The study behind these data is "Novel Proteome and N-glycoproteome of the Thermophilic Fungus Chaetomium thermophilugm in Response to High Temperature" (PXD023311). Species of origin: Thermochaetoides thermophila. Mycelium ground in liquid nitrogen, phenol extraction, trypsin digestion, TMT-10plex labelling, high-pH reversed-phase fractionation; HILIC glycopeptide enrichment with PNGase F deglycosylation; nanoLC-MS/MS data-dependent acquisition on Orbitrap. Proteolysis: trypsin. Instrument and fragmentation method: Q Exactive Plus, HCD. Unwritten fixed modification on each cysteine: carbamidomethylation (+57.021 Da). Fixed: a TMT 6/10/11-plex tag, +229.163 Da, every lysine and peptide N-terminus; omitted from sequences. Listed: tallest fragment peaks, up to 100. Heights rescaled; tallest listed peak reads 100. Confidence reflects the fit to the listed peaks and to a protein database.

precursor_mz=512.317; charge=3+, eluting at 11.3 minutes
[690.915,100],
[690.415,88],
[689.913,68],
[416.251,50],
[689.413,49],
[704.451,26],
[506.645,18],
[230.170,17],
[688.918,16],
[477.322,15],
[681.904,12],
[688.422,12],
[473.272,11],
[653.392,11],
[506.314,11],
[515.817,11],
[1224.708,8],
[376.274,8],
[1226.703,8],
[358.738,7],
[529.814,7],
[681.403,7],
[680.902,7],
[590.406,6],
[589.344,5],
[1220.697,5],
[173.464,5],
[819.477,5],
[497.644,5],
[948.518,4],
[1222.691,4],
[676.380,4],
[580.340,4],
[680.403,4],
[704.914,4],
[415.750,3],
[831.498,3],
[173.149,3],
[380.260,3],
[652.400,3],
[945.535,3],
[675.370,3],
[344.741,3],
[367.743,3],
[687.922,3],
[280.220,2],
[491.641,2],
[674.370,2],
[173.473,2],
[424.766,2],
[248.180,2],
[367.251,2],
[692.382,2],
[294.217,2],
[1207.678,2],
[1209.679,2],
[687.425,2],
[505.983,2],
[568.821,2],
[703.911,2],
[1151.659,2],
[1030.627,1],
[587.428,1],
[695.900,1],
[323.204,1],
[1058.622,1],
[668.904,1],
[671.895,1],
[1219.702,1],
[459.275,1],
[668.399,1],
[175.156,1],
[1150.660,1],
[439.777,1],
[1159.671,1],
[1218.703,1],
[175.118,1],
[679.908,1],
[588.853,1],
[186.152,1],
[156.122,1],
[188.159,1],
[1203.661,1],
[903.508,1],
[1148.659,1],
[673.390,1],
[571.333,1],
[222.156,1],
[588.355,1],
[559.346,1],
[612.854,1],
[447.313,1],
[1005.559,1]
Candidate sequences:
1) KEDNLTK: 99%
Modifications: only the fixed ones
Intensity explained: 28%
Cleavages seen: 6 of 6
Species: Chaetomium thermophilum
Precursor neutral mass: 1533.929 Da
Peak annotations:
* 230.170 = cleaved tag
* 294.217 = b1++
* 358.738 = b2++
* 376.274 = y1+
* 416.251 = b3++
* 473.272 = b4++
* 477.322 = y2+
* 506.314 = precursor-H2O+++
* 506.645 = precursor-NH3+++
* 529.814 = b5++
* 571.333 = b6-H2O++
* 580.340 = b6++
* 587.428 = b1+
* 590.406 = y3+
* 687.425 = y4-NH3+
* 704.451 = y4+
* 819.477 = y5+
* 831.498 = b3+
* 945.535 = b4+
* 948.518 = y6+
* 1030.627 = a5+
* 1058.622 = b5+
* 1159.671 = b6+